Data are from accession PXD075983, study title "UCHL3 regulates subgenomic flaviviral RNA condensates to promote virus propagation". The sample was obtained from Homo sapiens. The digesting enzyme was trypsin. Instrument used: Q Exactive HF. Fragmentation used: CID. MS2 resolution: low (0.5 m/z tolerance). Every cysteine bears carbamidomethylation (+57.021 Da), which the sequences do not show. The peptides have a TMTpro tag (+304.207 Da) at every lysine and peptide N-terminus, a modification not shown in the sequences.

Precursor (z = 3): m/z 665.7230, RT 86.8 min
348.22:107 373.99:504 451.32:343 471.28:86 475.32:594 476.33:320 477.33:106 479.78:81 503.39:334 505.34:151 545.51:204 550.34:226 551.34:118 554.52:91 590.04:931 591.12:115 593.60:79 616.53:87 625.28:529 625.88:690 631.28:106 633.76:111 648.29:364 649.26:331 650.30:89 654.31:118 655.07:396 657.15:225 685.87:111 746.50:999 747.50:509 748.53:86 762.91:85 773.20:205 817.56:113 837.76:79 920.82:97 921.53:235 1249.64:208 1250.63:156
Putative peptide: TVNQQTMAAPVVK
Certainty: high
Could also be: none
Modified residues: only the fixed ones | Elemental formula: C75[13C]14H153N19[15N]4O25S | Theoretical neutral mass: 1994.1480 Da | Explained intensity: 47% | Bonds covered: 6 of 12 | From protein: Protein PRRC2C (PRRC2C, Q9Y520) | Location: 1121-1133 | Precursor neutral mass: 1994.147 Da | Residues the ladder does not order: T1-V2, N3-M7, P10-V11
Labelled peaks:
m/z 746.50: y4
m/z 590.04: b8(2+)
m/z 625.28: b9(2+) or y9(2+)
m/z 373.99: y4(2+)
m/z 451.32: y1
m/z 550.34: y2
m/z 1249.64: b9
m/z 773.20: b12(2+)
m/z 545.51: b7-H2O(2+)
m/z 1250.63: b9+i
m/z 505.34: b2
m/z 817.56: y5
m/z 554.52: b7(2+)
m/z 616.53: b9-H2O(2+) or y9-NH3(2+)
m/z 479.78: b6-H2O(2+)